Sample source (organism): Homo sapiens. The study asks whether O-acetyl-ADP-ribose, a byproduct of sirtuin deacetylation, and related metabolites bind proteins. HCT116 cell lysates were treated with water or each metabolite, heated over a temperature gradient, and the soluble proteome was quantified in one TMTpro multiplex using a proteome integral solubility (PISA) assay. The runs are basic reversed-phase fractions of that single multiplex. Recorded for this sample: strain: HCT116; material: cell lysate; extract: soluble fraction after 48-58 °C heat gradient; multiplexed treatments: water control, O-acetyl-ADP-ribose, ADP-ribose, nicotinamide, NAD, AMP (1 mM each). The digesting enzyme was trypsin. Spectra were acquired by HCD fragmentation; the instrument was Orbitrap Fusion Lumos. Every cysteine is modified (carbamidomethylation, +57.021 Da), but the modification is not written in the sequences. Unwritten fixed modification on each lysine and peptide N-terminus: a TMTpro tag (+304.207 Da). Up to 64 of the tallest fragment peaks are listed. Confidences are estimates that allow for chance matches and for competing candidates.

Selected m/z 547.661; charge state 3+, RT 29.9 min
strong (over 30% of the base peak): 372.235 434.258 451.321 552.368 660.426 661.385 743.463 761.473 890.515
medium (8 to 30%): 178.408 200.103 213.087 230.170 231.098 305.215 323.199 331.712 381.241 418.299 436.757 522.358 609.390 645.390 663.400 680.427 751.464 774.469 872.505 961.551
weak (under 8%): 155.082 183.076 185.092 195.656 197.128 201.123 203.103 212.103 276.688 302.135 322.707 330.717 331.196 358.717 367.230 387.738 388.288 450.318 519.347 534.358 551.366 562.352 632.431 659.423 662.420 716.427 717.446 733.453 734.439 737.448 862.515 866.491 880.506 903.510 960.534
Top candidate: ELITEAQTK
Confidence in the match: 99%
Modified residues: only the fixed ones; Chemical formula: C60[13C]14H127N13[15N]4O23; Theoretical neutral mass: 1639.9642 Da; Backbone bonds with an ion: 7 of 8; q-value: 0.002; Protein's organism: Homo sapiens; Observed mass: 1639.961 Da; Order taken from the database: none
Annotated peaks: {"AQ internal": 200.103, "TE-CO internal": 203.103, "TE-H2O internal": 213.087, "TE internal": 231.098, "y2²⁺": 276.688, "TEA internal": 302.135, "intact tag": 305.215, "y3-H2O²⁺": 331.712, "y4-H2O²⁺": 367.230, "b1": 434.258, "y1": 451.321, "a2": 519.347, "y2-H2O": 534.358, "y2": 552.368, "a3": 632.431, "b3": 660.426, "y3-H2O": 662.420, "y3-NH3": 663.400, "y3": 680.427, "y4-H2O": 733.453, "y4-NH3": 734.439, "b4-H2O": 743.463, "y4": 751.464, "b4": 761.473, "b5-H2O": 872.505, "y5": 880.506, "b5": 890.515, "b6": 961.551}